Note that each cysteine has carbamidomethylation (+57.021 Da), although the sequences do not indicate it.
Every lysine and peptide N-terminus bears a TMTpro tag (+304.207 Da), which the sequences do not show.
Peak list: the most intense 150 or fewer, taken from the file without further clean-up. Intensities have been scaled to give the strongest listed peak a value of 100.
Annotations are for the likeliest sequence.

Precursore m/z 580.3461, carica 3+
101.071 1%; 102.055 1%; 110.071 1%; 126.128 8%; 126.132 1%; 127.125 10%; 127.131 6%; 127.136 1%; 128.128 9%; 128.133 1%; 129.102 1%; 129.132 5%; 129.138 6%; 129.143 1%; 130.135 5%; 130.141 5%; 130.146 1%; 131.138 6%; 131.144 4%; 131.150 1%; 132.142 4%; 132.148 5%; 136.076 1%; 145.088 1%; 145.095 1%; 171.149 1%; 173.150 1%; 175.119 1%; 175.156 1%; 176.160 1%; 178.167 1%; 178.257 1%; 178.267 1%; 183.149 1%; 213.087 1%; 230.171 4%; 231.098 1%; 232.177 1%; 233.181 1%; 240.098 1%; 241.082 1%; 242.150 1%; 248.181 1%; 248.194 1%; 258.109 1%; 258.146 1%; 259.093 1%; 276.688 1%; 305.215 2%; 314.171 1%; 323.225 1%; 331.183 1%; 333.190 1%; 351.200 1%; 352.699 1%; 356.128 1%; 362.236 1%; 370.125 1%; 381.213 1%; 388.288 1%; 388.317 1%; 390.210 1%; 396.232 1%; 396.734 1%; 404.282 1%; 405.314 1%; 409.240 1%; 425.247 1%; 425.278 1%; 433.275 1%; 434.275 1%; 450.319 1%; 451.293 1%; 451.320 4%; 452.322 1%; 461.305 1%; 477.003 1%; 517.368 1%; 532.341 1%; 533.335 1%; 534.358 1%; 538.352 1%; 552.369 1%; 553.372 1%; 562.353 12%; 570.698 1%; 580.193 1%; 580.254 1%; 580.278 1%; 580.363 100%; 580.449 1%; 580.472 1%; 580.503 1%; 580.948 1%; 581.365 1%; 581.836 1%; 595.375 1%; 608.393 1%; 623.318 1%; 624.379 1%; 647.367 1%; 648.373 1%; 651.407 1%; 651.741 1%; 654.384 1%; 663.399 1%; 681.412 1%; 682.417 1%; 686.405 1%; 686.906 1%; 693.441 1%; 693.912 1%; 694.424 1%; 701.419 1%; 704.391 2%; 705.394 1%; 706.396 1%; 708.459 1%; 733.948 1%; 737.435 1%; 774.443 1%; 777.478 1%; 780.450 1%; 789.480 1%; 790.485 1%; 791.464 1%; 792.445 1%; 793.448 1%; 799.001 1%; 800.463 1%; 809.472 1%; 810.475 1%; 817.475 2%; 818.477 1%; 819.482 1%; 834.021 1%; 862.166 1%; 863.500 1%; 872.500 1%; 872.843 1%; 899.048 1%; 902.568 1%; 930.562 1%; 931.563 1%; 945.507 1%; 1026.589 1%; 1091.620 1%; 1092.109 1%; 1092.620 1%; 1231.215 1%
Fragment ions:
451.320  y1
552.369  y2
276.688  y2 2+
681.412  y3
809.472  y4
433.275  b1
532.341  b2
647.367  b3
704.391  b4
817.475  b5
930.562  b6
534.358  y2-H2O
663.399  y3-H2O
791.464  y4-H2O
792.445  y4-NH3
396.232  y4-H2O 2+
789.480  a5
902.568  a6
101.071  imm Q
102.055  imm E
305.215  whole tag
126.128  reporter
126.132  reporter
127.125  reporter
127.131  reporter
127.136  reporter
128.128  reporter
128.133  reporter
129.132  reporter
129.138  reporter
129.143  reporter
130.135  reporter
130.141  reporter
130.146  reporter
131.138  reporter
131.144  reporter
131.150  reporter
132.142  reporter
132.148  reporter
396.734  y4-H2O 2+ isotope
434.275  b1 isotope
452.322  y1 isotope
553.372  y2 isotope
648.373  b3 isotope
682.417  y3 isotope
705.394  b4 isotope
706.396  b4 2nd isotope
790.485  a5 isotope
793.448  y4-NH3 isotope
810.475  y4 isotope
818.477  b5 isotope
819.482  b5 2nd isotope
931.563  b6 isotope
ID: QVDGLIQETK (99%)
Chemical formula: C64[13C]14H133N15[15N]4O24
Calculated monoisotopic mass: 1738.0122 Da
Precursor error: +2.5 ppm
Share of listed intensity explained: 41%
Organism: Mus musculus

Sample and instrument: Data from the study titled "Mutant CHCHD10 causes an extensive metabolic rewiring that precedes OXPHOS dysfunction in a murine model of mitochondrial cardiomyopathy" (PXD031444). Origin (species): Mus musculus. Conditions of this sample: material: heart. Digestion of the proteins employed trypsin. The peptide ions were fragmented by HCD; the mass spectrometer was Orbitrap Fusion Lumos.